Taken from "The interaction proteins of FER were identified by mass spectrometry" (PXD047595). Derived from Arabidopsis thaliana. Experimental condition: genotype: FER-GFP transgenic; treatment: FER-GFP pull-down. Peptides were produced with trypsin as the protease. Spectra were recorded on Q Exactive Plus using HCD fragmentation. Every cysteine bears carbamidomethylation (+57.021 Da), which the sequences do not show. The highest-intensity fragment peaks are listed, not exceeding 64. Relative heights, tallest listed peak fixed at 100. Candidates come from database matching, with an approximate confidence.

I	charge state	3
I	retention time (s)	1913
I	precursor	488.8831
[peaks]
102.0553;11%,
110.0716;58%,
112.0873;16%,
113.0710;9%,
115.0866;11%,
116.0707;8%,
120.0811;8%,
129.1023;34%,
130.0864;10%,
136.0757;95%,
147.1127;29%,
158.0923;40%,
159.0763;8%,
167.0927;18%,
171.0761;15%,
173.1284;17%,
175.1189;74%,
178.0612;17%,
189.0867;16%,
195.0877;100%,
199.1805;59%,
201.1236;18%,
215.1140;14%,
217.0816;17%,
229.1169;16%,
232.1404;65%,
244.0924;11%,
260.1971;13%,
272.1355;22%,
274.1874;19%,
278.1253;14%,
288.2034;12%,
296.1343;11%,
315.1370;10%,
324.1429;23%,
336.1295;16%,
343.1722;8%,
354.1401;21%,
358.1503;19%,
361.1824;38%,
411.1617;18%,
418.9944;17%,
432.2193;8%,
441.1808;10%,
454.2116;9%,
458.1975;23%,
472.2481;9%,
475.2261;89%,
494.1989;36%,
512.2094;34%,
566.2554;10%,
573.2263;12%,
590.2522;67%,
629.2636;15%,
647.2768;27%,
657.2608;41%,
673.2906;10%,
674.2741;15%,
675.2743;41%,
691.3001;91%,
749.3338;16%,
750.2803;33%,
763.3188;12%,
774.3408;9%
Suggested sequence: SEHGTYVTDNEGR (confidence 99%)
Modified residues: none
Precursor mass error: -0.2 ppm
Share of listed intensity explained: 72%
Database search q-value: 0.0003
Assigned peaks:
| m/z | ion |
|---|---|
| 102.06 | immonium E |
| 110.07 | immonium H |
| 112.09 | immonium R-NH3 |
| 136.08 | immonium Y |
| 158.09 | y1-NH3 |
| 159.08 | internal GT |
| 167.09 | internal HG-CO |
| 173.13 | internal VT-CO |
| 175.12 | y1 |
| 189.09 | a2 |
| 195.09 | internal HG |
| 201.12 | internal VT |
| 215.11 | y2-NH3 |
| 217.08 | b2 |
| 232.14 | y2 |
| 244.09 | internal NE |
| 278.13 | internal HGT-H2O |
| 296.13 | internal HGT |
| 336.13 | b3-H2O |
| 343.17 | y3-H2O |
| 354.14 | b3 |
| 361.18 | y3 |
| 411.16 | b4 |
| 458.20 | y4-NH3 |
| 475.23 | y4 |
| 494.20 | b5-H2O |
| 512.21 | b5 |
| 573.23 | y5-NH3 |
| 590.25 | y5 |
| 647.28 | a6 |
| 657.26 | b6-H2O |
| 673.29 | y6-H2O |
| 674.27 | y6-NH3 |
| 675.27 | b6 |
| 691.30 | y6 |
| 774.34 | b7 |